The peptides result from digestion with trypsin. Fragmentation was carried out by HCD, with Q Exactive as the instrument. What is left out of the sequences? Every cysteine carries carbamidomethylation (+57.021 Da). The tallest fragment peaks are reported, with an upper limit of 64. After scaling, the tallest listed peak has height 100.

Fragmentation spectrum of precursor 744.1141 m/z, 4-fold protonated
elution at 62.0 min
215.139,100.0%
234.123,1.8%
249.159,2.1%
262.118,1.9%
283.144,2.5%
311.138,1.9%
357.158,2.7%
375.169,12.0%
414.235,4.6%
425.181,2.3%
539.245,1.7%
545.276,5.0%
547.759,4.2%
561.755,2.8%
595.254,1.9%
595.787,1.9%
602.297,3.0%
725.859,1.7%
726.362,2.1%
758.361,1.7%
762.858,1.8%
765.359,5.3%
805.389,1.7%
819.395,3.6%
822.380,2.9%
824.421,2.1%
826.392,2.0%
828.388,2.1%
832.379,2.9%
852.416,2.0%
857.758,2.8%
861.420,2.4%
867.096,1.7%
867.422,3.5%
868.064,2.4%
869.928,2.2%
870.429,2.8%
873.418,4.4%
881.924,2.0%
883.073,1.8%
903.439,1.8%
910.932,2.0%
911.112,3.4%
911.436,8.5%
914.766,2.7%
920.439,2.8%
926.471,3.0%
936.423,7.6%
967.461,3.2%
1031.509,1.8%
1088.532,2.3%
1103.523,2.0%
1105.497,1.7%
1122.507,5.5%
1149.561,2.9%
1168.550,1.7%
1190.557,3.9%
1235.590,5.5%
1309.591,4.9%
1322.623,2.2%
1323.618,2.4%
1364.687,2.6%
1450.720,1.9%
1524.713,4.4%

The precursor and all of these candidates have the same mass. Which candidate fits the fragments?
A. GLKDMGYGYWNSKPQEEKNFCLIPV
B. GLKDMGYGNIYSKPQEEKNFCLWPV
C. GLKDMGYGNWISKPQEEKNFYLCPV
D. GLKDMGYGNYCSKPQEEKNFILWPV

Option C. Ion types: b and y; matched: 8 for A, 8 for B, 21 for C and 8 for D.

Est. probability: 0.99
Fragment ions:
215.14 → y2
375.17 → y3
936.42 → b9
1122.51 → b10
1235.59 → b11
765.36 → b7
545.28 → b5
414.24 → b4
967.46 → b17²⁺
602.30 → b6
926.47 → y15²⁺
822.38 → b8
920.44 → b23³⁺
561.76 → b10²⁺
870.43 → y14²⁺ M+1
357.16 → y3-H2O
283.14 → internal-FY-CO
861.42 → y14-NH3²⁺
1323.62 → b12 M+1
1088.53 → b19²⁺
425.18 → internal-NFY
1322.62 → b12
869.93 → y14²⁺
726.36 → b13²⁺ M+1
262.12 → internal-NF
1450.72 → b13
311.14 → internal-FY
1031.51 → b18²⁺
234.12 → internal-NF-CO
725.86 → b13²⁺
867.10 → b22³⁺